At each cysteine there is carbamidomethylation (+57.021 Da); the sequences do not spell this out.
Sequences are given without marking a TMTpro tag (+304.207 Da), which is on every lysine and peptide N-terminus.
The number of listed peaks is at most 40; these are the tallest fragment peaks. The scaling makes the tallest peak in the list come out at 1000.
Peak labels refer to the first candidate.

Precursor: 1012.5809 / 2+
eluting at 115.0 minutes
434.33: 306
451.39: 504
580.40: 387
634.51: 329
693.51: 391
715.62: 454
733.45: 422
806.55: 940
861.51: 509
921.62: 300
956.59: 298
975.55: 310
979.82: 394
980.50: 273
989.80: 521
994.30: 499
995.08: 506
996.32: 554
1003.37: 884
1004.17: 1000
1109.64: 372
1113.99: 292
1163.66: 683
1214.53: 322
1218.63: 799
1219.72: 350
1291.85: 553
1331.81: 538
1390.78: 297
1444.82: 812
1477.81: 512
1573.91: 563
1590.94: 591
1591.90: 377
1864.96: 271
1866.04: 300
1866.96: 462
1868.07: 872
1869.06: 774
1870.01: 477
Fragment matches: y1 at 451.39, y2 at 580.40, y3 at 693.51, y4 at 806.55, y5 at 921.62, y7 at 1163.66, y8 at 1291.85, y9 at 1390.78, y10 at 1477.81, y11 at 1590.94, b1 at 434.33, b3 at 634.51, b4 at 733.45, b5 at 861.51, b6 at 975.55, b8 at 1218.63, b9 at 1331.81, b10 at 1444.82, b11 at 1573.91, prec-H2O(2+) at 1003.37, b8 13C at 1219.72, y11 13C at 1591.90
Best match: ELSVQNQDLIEK (99%)
Mods: only the fixed ones | Monoisotopic mass: 2023.1447 Da | Intensity explained: 57% | Backbone bonds with an ion: 11 of 11 | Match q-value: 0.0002 | From protein: Centrosomal protein of 85 kDa (CEP85, Q6P2H3) | Position in protein: 634-645 | Protein's organism: Homo sapiens | Observed mass: 2023.147 Da | Stretches of unproven order: none

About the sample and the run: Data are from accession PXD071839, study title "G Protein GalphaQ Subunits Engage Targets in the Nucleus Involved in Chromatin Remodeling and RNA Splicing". Source organism: Homo sapiens. Sample details: strain: HEK293A; material: cells; extract: streptavidin pulldown of biotinylated proteins; multiplexed conditions: Galphaq(Q209L)-TurboID, Galphaq(wild type)-TurboID, TurboID-CaaX control. Proteins were digested with trypsin. Spectra were acquired by CID fragmentation; the instrument was Orbitrap Fusion. Expect fragment mass errors of up to 0.5 m/z.